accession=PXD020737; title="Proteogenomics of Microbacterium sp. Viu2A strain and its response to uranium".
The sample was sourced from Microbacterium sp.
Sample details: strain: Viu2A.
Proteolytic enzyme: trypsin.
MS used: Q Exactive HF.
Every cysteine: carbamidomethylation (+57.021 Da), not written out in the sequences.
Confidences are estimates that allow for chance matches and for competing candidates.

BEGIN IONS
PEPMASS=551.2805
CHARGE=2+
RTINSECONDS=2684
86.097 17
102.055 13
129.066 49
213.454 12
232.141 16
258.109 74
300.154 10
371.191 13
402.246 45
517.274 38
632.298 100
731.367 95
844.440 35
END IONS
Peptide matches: {"AGELVDDAVGR": 0.99}
Molecular formula: C45H76N14O18; Monoisotopic mass: 1100.5462 Da; Intensity explained: 98%; Bonds covered: 7 of 10; Protein match: NAD-dependent succinate-semialdehyde dehydrogenase (NMQ05_14295, A0ACD4B3R4); Position in protein: 345-355; Observed mass: 1100.546 Da
Peak annotations:
| m/z | ion |
|---|---|
| 86.097 | immonium L/I |
| 102.055 | immonium E |
| 129.066 | b2 |
| 232.141 | y2 |
| 258.109 | b3 |
| 300.154 | internal GEL |
| 371.191 | b4 |
| 402.246 | y4 |
| 517.274 | y5 |
| 632.298 | y6 |
| 731.367 | y7 |
| 844.440 | y8 |